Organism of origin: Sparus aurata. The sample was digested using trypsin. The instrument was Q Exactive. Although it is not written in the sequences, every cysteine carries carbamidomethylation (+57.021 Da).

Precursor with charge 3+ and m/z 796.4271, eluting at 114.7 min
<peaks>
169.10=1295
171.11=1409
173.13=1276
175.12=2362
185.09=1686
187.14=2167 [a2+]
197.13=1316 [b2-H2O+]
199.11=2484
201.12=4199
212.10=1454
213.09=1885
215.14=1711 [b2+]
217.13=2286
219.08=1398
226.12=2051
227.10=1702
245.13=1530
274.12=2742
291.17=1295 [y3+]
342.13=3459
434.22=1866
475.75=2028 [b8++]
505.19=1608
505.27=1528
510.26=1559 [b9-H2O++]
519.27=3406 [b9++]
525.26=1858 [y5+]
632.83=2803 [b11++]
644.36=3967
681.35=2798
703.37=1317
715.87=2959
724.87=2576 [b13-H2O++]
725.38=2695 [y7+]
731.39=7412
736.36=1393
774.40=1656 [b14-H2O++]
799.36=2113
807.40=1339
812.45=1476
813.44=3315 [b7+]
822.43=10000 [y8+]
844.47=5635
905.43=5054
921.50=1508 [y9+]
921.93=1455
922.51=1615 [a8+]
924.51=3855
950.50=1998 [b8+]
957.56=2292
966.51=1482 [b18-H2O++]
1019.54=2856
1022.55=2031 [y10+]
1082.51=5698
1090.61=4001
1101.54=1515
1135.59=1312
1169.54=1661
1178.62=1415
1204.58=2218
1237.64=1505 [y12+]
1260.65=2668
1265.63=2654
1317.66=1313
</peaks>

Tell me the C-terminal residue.
Lysine [K].

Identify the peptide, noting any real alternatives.
1. TIDDRIVHSLNTTVPTVSFSGK (confidence 99%)

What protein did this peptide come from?
Protein MIX23 (MIX23, A0A671W716), residues 25 to 46.

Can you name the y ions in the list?
y3, y5, y7, y8, y9, y10 and y12.